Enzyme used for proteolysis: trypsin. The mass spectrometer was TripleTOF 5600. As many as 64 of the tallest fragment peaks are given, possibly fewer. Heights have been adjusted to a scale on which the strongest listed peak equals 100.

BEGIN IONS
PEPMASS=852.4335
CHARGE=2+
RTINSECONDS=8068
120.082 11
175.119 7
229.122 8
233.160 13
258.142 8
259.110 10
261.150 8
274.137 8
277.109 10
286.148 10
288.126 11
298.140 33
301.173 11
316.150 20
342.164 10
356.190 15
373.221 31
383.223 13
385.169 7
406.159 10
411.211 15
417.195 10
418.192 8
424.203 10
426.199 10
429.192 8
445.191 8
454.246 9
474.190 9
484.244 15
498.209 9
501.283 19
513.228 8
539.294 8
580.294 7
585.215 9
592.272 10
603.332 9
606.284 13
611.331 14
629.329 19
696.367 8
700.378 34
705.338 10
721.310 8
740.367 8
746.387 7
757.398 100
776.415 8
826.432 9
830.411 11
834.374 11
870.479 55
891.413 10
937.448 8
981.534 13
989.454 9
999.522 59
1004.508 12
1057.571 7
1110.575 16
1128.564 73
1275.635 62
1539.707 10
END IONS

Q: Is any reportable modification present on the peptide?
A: Negative.

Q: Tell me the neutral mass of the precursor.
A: 1702.852 Da, obtained as 2 × (m/z − 1.00728).

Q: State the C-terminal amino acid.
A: Residue: arginine (R).

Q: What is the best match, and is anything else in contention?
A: IDSLFEELGAQQPTR 99%

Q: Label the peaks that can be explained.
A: y1 +R (175.119) | y3 +PT (373.221) | y4 +Q (501.283) | y5 +Q (629.329) | y6 +A (700.378) | y7 +G (757.398) | y8 +L (870.479) | y9 +E (999.522) | y10 +E (1128.564) | y11 +F (1275.635) | b2 +ID (229.122) | b3 +S (316.150) | b6 +LFE (705.338) | b7 +E (834.374) | b9 +LG (1004.508) | y3-NH3 (356.190) | y4-NH3 (484.244) | y5-H2O (611.331) | y7-NH3 (740.367) | y10-H2O (1110.575) | b3-H2O (298.140) | int(FEE) (406.159) | immonium F (120.082)

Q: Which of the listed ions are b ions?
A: b2, b3, b6, b7 and b9.

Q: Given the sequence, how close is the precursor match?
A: The calculated m/z comes out at 852.4336, for an error of -0.1 ppm.

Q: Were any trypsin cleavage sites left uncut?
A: None present.